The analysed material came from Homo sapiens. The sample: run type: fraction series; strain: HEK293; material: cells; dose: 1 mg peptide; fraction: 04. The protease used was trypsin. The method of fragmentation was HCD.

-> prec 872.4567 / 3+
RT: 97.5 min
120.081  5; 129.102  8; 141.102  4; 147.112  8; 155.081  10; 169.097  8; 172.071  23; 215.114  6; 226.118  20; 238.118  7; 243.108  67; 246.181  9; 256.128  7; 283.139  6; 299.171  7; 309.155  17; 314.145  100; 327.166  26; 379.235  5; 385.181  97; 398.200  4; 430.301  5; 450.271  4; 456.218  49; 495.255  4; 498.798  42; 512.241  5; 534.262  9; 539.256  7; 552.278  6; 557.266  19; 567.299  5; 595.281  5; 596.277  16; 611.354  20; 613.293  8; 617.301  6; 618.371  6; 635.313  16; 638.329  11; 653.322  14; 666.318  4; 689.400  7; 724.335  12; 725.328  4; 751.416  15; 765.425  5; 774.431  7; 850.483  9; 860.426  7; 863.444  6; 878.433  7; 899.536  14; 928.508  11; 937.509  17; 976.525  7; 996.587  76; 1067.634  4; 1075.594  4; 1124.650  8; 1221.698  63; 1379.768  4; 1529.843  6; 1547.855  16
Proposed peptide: [+43.0058]-GAAAAATGQPGTAPAGTPGAPPLAGMAIVK (almost certain, 99%)
Molecular formula: C113H187N33O36S
Calculated monoisotopic mass: 2614.3537 Da
Bond coverage: 18 of 29
Taxon: Homo sapiens
Residues whose order the peaks leave open: G1-A2, G8-Q9, P10-A13, P14-A15, G16-T17, P22-L23, A24-M26, A27-I28
Explained peaks: b4 = 314.15; b5 = 385.18; y10 = 996.59; b3 = 243.11; y13 = 1221.70; b6 = 456.22; y10++ = 498.80; int(PGTA) = 327.17; b2 = 172.07; int(QP) = 226.12; y13++ = 611.35; b7 = 557.27; y21++ = 937.51; b8-H2O = 596.28; y17 = 1547.86; y9 = 899.54; b9-H2O = 724.34; y21-H2O++ = 928.51; int(PG) = 155.08; y2 = 246.18; y12 = 1124.65; int(AP) = 169.10; y1-H2O = 129.10; y1 = 147.11; y7 = 689.40; y17++ = 774.43; int(PGT-H2O) = 238.12; b7-H2O = 539.26; int(PGT) = 256.13; y17-H2O = 1529.84; a3 = 215.11; int(GQP) = 283.14; y17-H2O++ = 765.43; int(APPL) = 379.24; y4 = 430.30; int(PGTAPA) = 495.26; y11 = 1067.63; y9++ = 450.27; y15 = 1379.77; int(AP-CO) = 141.10